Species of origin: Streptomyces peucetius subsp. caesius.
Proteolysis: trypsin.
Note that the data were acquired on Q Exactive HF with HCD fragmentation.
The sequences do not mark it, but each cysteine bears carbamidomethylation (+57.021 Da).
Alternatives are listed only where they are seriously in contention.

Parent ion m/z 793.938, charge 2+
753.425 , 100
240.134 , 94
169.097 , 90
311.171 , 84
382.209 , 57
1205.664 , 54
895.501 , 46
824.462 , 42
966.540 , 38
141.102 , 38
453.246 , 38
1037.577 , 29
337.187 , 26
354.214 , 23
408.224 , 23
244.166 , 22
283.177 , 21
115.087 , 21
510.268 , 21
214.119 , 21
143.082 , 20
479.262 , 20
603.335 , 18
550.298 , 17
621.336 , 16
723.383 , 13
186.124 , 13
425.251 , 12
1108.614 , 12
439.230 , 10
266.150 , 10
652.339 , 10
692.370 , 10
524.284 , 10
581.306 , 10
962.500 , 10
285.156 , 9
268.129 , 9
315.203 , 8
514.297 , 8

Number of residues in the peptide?
Number of residues: 19.

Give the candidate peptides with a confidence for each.
* AAAPAPAAAAAPAAAQAPK (prob. 0.99)

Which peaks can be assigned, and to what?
{"244.17": "y2", "315.20": "y3", "514.30": "y5", "753.43": "y8", "824.46": "y9", "895.50": "y10", "966.54": "y11", "1037.58": "y12", "1108.61": "y13", "1205.66": "y14", "603.34": "y14^2+", "143.08": "b2", "214.12": "b3", "311.17": "b4", "382.21": "b5", "479.26": "b6", "550.30": "b7", "621.34": "b8", "692.37": "b9", "425.25": "y4-H2O", "115.09": "a2", "186.12": "a3", "283.18": "a4", "354.21": "a5", "141.10": "int(AP-CO)", "169.10": "int(AP)", "240.13": "int(AAP)", "266.15": "int(PAP)", "285.16": "int(AAAA)", "337.19": "int(APAP)", "408.22": "int(PAPAA)", "439.23": "int(PAAAQ)", "453.25": "int(PAAAAA)", "510.27": "int(PAAAQA)"}

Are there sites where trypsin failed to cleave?
Count: 0.

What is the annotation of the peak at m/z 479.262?
The ion observed at m/z 479.262 is b6. It represents the first 6 residues (AAAPAP), charge 1+.

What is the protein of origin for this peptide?
Dihydrolipoamide acetyltransferase component of pyruvate dehydrogenase complex (sucB, A0ABY6I6W8), residues 344 to 362.